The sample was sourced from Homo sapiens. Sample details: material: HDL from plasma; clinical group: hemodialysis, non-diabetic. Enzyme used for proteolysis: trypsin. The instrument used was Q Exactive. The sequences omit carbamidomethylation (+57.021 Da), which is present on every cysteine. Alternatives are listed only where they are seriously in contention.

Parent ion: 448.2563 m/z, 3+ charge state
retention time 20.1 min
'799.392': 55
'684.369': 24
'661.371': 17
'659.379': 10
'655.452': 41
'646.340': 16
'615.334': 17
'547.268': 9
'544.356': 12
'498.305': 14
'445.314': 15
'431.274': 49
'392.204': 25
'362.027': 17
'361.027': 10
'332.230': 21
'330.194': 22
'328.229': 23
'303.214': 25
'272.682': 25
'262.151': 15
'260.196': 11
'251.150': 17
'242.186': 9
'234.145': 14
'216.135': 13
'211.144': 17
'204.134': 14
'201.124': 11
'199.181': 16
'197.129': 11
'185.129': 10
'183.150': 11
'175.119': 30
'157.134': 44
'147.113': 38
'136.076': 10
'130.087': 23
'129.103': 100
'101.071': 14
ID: LLRDADDLQKR (high)
Chemical formula: C56H99N19O19
Calculated mass: 1341.7365 Da
Precursor mass error: +7.9 ppm
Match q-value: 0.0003
Taxon: Homo sapiens
Precursor neutral mass: 1341.747 Da
Residues the ladder does not order: L2-D4, A5-D6
Peak labels: 799.392 (b7), 431.274 (y3), 175.119 (y1), 272.682 (y4++), 303.214 (y2), 684.369 (b6), 330.194 (y5++), 615.334 (y10++), 199.181 (a2), 498.305 (b4), 101.071 (imm(Q)), 544.356 (y4), 659.379 (y5)